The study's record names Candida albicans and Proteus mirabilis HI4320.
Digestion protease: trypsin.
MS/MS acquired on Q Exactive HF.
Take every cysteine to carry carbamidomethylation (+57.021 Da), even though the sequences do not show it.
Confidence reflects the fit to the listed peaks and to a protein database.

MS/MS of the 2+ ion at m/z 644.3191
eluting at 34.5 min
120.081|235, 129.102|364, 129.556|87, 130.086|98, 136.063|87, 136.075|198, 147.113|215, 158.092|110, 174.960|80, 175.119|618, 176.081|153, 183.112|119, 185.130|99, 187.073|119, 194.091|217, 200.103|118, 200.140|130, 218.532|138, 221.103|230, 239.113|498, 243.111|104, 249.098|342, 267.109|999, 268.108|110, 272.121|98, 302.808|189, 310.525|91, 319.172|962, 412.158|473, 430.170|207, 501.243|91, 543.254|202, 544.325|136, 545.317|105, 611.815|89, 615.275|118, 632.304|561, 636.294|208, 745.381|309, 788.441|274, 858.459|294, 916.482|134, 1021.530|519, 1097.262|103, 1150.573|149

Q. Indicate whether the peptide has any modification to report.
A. Negative.

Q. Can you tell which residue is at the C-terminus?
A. Arginine, symbol R.

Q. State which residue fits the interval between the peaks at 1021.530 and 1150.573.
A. The distance between the peaks is 129.043, which fits the residue mass of glutamate (E), 129.043.

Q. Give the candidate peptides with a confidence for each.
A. HEYLLPTDGSR [almost certain, 99%]

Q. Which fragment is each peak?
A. 267.109 [b2+] | 319.172 [y3+] | 175.119 [y1+] | 632.304 [y6+] | 1021.530 [y9+] | 239.113 [a2+] | 412.158 [b3-H2O+] | 249.098 [b2-H2O+] | 745.381 [y7+] | 858.459 [y8+] | 430.170 [b3+] | 543.254 [b4+] | 136.075 [immonium Y] | 1150.573 [y10+] | 615.275 [y6-NH3+] | 158.092 [y1-NH3+]

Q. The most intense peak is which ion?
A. The peak at m/z 267.109 is assigned to b2+, which represents the first 2 residues (HE), charge 1+.